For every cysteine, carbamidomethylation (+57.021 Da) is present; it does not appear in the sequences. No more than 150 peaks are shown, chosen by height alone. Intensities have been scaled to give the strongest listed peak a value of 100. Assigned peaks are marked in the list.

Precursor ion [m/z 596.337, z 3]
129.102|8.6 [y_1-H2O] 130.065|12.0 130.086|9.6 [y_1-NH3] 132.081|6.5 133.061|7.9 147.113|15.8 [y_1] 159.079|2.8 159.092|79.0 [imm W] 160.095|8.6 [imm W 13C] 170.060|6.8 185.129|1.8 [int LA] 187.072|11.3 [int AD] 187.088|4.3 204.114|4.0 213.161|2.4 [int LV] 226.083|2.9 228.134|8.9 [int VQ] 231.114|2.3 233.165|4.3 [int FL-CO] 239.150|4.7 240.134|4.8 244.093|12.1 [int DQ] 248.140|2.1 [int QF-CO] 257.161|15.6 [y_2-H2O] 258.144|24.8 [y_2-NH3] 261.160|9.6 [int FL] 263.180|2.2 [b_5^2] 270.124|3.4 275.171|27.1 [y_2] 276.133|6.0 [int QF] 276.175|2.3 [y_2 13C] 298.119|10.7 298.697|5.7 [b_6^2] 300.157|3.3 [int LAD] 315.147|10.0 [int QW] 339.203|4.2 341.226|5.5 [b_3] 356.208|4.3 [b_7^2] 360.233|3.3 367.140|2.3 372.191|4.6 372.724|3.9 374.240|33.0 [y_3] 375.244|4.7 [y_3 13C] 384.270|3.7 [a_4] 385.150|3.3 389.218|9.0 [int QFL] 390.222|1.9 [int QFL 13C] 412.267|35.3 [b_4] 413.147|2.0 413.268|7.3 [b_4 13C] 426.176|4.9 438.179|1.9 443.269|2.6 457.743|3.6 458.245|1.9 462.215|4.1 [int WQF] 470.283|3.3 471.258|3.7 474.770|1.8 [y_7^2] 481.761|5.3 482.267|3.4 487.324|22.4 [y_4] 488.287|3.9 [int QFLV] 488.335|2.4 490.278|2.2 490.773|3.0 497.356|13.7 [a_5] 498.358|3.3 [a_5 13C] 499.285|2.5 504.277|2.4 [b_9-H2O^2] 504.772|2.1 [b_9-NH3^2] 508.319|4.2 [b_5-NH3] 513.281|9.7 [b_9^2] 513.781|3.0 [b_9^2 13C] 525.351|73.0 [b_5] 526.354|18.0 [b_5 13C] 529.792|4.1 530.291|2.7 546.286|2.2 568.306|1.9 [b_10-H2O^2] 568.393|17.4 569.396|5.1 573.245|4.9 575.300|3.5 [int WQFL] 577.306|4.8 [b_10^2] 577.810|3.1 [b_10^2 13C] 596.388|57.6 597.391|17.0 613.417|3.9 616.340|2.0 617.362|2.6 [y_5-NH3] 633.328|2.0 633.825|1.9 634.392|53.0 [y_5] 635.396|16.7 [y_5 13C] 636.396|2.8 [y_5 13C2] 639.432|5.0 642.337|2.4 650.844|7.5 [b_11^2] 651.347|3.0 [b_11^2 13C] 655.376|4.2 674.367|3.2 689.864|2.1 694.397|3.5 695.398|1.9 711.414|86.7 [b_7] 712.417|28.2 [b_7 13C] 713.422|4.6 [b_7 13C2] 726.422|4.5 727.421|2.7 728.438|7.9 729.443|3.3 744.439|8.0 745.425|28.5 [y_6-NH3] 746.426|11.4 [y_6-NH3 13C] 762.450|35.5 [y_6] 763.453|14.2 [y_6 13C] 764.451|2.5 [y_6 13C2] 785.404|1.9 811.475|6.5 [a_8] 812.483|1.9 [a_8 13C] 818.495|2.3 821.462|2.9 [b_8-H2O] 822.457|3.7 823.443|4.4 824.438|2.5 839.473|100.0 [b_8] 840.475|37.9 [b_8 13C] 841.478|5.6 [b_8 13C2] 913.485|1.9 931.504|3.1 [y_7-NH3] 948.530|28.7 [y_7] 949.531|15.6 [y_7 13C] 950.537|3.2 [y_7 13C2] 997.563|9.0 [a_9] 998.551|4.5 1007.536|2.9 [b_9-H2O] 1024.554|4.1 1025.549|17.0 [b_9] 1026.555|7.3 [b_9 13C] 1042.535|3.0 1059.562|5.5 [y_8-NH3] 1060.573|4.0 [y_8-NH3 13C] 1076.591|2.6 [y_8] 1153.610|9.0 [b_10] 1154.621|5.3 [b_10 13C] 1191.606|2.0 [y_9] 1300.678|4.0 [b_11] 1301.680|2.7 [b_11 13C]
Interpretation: RLAALADQWQFLVQK - 99%
Theoretical neutral mass: 1785.9890 Da; Explained intensity: 77%; Taxon: Homo sapiens; Observed mass: 1785.989 Da; Order not fixed by the main ion series: R1-A3

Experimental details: Sample from Homo sapiens. The sample: run type: fraction series; strain: Hep3B; material: cells; health: hepatocellular carcinoma; method: Q Exactive, data-dependent LC-MS/MS; fraction: fraction 19. The peptide ions were fragmented by HCD.